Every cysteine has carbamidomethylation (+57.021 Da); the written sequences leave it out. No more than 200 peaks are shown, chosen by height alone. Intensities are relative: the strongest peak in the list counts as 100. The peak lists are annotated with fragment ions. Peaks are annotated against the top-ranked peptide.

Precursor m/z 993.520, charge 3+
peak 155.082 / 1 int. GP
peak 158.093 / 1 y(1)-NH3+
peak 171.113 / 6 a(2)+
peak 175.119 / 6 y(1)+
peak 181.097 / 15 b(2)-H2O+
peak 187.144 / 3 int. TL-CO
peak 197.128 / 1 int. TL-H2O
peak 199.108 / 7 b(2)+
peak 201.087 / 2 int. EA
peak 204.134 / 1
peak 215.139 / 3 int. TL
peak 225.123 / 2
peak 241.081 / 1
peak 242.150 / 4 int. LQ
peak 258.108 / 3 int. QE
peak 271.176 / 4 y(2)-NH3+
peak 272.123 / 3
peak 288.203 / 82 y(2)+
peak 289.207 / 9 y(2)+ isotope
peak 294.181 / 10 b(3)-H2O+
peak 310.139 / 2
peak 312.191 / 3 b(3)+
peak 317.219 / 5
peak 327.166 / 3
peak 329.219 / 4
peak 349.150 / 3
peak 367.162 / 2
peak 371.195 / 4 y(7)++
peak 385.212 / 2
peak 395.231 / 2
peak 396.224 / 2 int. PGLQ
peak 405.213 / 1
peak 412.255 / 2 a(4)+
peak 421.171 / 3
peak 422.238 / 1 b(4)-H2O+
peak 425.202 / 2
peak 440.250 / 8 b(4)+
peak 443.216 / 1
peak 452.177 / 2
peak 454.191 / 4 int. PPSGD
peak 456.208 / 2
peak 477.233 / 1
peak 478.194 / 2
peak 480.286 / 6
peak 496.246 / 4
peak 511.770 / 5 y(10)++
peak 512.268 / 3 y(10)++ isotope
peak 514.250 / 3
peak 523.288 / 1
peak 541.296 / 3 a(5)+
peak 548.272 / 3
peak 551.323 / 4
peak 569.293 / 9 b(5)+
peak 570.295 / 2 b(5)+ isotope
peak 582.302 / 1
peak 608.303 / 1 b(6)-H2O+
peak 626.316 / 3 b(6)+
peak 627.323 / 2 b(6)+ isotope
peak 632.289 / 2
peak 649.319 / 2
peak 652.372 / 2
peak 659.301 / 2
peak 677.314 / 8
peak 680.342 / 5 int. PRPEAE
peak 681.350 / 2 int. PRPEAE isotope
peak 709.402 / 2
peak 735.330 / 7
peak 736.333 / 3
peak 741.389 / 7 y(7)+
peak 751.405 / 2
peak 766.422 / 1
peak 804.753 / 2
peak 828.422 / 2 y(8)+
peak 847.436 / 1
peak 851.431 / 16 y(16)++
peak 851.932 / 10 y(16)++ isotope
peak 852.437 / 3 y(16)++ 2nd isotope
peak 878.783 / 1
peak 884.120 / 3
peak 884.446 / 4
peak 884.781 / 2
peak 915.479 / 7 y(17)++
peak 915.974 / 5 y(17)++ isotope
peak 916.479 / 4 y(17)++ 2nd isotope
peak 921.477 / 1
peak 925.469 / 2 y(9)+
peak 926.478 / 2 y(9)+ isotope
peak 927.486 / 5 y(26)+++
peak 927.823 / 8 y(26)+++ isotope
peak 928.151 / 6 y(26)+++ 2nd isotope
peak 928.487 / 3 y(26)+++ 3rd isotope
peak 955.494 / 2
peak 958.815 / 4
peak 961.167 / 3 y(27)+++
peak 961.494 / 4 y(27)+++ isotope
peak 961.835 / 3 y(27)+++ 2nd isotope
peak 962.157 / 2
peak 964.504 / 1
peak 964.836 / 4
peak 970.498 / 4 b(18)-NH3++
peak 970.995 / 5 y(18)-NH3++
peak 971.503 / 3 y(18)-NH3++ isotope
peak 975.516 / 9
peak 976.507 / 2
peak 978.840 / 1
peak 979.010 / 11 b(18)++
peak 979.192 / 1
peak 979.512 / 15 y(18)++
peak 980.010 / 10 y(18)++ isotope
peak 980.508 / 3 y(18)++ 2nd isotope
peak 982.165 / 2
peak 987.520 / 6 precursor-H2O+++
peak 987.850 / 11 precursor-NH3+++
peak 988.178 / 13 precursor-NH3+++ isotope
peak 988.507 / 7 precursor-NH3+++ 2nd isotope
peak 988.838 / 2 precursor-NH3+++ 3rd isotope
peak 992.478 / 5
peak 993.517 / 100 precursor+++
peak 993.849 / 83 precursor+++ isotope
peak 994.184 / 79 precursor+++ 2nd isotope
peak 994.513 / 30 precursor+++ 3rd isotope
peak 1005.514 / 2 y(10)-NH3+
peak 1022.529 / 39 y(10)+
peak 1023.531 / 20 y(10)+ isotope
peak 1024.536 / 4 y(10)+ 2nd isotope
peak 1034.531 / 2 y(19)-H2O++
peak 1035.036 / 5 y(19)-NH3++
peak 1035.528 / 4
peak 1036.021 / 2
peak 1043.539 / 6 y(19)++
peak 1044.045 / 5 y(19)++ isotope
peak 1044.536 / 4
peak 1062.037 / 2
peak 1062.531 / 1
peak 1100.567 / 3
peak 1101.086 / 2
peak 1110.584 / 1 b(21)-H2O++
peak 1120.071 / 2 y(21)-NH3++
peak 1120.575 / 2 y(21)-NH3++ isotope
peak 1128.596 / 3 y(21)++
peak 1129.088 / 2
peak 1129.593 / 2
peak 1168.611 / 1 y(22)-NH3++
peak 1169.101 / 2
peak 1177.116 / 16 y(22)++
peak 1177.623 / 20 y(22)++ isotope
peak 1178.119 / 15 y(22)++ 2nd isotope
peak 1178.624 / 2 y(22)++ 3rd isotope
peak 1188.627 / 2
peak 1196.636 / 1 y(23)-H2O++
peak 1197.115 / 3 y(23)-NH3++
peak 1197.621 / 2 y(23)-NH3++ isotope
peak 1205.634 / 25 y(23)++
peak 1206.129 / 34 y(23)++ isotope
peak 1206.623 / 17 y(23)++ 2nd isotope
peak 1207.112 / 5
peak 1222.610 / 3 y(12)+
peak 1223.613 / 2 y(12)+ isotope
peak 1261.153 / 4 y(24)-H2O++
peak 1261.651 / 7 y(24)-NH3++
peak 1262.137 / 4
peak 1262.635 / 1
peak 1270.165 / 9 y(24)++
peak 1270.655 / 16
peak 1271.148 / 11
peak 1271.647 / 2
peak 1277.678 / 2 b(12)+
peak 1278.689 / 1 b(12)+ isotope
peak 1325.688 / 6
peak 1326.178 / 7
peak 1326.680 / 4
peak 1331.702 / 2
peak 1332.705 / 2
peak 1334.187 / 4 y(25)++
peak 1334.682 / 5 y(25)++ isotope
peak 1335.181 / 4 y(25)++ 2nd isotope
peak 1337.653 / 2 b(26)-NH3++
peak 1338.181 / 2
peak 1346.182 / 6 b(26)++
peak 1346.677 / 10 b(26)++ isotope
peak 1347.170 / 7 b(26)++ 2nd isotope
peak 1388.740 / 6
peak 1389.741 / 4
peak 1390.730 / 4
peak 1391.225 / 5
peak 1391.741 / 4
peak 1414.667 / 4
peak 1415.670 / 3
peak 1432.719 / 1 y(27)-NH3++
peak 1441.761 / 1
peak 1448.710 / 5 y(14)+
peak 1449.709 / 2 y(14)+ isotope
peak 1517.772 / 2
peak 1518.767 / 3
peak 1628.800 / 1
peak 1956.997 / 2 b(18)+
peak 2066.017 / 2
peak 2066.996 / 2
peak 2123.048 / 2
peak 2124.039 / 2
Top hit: PTLQEGPGLQQKPRPEAEPPSPPSGDLR (confidence 99%)
PTMs: none
Calculated monoisotopic mass: 2977.5257 Da
Intensity explained: 78%
Bond coverage: 19 of 27
From protein: TBC1 domain family member 22A (TBC1D22A, Q8WUA7)
Position in protein: 112-139
Precursor neutral mass: 2977.538 Da
Order not fixed by the main ion series: G8-L9, P13-R14, P15-E16, A17-E18, P22-D26

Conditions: Sample: Homo sapiens. The enzyme used for digestion was trypsin. MS/MS fragmentation: HCD.